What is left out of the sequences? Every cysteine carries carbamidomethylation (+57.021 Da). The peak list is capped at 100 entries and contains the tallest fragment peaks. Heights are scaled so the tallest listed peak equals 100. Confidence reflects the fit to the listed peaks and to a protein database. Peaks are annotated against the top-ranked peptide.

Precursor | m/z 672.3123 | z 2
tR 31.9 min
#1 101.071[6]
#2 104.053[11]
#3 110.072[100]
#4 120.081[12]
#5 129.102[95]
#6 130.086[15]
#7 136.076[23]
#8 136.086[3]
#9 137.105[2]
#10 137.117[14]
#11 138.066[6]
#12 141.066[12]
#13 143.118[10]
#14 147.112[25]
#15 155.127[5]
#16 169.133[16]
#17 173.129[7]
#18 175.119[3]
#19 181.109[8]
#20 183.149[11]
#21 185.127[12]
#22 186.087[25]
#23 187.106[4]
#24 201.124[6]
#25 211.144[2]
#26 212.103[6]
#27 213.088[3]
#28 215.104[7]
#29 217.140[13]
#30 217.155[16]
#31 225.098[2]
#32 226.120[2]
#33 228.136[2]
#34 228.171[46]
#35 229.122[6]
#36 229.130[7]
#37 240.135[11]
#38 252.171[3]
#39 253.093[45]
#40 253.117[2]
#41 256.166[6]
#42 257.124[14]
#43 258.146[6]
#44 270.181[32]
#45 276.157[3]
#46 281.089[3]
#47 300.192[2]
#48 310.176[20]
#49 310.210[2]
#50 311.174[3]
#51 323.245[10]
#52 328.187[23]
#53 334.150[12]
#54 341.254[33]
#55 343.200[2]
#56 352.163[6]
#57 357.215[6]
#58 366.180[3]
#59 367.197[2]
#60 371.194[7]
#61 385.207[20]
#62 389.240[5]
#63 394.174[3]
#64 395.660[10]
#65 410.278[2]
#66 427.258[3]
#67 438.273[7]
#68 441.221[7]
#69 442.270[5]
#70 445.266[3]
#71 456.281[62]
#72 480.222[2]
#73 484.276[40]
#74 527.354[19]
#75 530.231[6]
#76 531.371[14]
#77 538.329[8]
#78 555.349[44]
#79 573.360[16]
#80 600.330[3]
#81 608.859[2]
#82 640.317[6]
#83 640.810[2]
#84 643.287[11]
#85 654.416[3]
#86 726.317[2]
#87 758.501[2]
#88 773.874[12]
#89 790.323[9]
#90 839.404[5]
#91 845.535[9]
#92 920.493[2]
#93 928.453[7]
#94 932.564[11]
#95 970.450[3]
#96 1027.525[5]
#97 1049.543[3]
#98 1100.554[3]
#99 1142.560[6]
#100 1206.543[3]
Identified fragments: 147.112 -> y1 +K; 310.176 -> y2 +Y; 441.221 -> y3 +M; 1206.543 -> y10; 253.093 -> b2 +HD; 352.163 -> b3 +V; 480.222 -> b5 +GA; 643.287 -> b6 +Y; 790.323 -> b7 +M(ox); 395.660 -> b7 2+; 129.102 -> y1-H2O; 130.086 -> y1-NH3; 1027.525 -> y9-CH4SO; 1142.560 -> y10-CH4SO; 334.150 -> b3-H2O; 726.317 -> b7-CH4SO; 839.404 -> b8-CH4SO; 970.450 -> b9-CH4SO; 225.098 -> a2; 228.136 -> internal VGA; 104.053 -> immonium M; 110.072 -> immonium H; 136.076 -> immonium Y
Matches:
1. HDVGAYM(ox)LMYK 99%
Mass error: +3.8 ppm; Matched intensity: 35%; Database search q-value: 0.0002; Protein match: DNA-dependent protein kinase catalytic subunit (PRKDC, P78527); Position in protein: 3850-3860; Organism: Homo sapiens; Order not fixed by the main ion series: G4-A5

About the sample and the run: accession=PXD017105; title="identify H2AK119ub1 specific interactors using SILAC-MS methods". Sample species: Homo sapiens. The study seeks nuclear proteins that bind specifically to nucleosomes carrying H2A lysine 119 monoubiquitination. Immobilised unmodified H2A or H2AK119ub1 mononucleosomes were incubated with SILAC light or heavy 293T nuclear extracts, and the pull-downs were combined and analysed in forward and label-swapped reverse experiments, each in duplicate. Sample details: strain: HEK293T; material: nuclear extract pull-down; extract: mononucleosome pull-down, in-gel digest; bait: H2AK119ub1 mononucleosome and unmodified H2A mononucleosome mixed. The peptides result from digestion with trypsin. Peptides were fragmented with HCD and the spectra were recorded on Q Exactive.